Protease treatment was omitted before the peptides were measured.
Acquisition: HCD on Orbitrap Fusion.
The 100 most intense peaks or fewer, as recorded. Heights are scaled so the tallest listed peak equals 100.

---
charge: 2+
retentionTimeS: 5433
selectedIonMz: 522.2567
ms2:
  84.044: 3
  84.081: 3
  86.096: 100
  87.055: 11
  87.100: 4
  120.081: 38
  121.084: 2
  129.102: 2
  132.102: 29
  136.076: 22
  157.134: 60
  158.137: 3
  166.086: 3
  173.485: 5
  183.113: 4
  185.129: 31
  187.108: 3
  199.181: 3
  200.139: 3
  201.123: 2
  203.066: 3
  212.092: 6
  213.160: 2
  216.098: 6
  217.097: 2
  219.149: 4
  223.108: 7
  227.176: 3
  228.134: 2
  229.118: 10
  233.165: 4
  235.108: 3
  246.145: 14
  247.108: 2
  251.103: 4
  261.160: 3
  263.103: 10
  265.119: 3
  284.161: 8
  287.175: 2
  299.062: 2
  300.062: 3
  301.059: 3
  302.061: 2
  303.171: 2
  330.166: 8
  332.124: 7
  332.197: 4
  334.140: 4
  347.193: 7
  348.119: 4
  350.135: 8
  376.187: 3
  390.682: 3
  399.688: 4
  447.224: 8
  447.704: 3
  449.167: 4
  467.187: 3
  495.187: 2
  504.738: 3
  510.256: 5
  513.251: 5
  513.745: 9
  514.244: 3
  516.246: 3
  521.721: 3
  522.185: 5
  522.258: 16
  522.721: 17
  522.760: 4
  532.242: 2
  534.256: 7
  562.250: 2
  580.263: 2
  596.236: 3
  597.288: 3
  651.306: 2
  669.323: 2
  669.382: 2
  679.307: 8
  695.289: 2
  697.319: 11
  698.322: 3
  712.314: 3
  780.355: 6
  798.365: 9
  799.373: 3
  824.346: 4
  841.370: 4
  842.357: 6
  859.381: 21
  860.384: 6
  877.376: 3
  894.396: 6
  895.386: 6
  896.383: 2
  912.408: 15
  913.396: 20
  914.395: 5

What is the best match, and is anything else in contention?
1. ALFDSYTNL (99%)

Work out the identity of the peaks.
| m/z | ion |
|---|---|
| 132.102 | y1 |
| 246.145 | y2 |
| 347.193 | y3 |
| 510.256 | y4 |
| 597.288 | y5 |
| 712.314 | y6 |
| 859.381 | y7 |
| 185.129 | b2 |
| 332.197 | b3 |
| 447.224 | b4 |
| 534.256 | b5 |
| 697.319 | b6 |
| 798.365 | b7 |
| 912.408 | b8 |
| 228.134 | y2-H2O |
| 229.118 | y2-NH3 |
| 330.166 | y3-NH3 |
| 580.263 | y5-NH3 |
| 695.289 | y6-NH3 |
| 841.370 | y7-H2O |
| 842.357 | y7-NH3 |
| 516.246 | b5-H2O |
| 679.307 | b6-H2O |
| 780.355 | b7-H2O |
| 894.396 | b8-H2O |
| 895.386 | b8-NH3 |
| 157.134 | a2 |
| 669.323 | a6 |
| 513.251 | precursor-H2O++ |
| 513.745 | precursor-NH3++ |
| 522.258 | precursor++ |
| 203.066 | internal-DS |
| 216.098 | internal-TN |
| 223.108 | internal-SY-CO |
| 233.165 | internal-LF-CO |
| 235.108 | internal-FD-CO |
| 247.108 | internal-YT-H2O |
| 251.103 | internal-SY |
| 261.160 | internal-LF |
| 263.103 | internal-FD |
| 265.119 | internal-YT |
| 332.124 | internal-FDS-H2O |
| 350.135 | internal-FDS |
| 376.187 | internal-LFD |
| 86.096 | immonium L/I |
| 87.055 | immonium N |
| 120.081 | immonium F |
| 136.076 | immonium Y |
| 87.100 | immonium L/I isotope |
| 121.084 | immonium F isotope |
| 158.137 | a2 isotope |
| 514.244 | precursor-NH3++ isotope |
| 522.760 | precursor++ isotope |
| 698.322 | b6 isotope |
| 799.373 | b7 isotope |
| 860.384 | y7 isotope |
| 896.383 | b8-NH3 isotope |

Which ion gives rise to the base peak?
m/z 86.096 is labelled immonium L/I, which refers to the immonium ion of leucine or isoleucine.

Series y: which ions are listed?
y1, y2, y3, y4, y5, y6 and y7.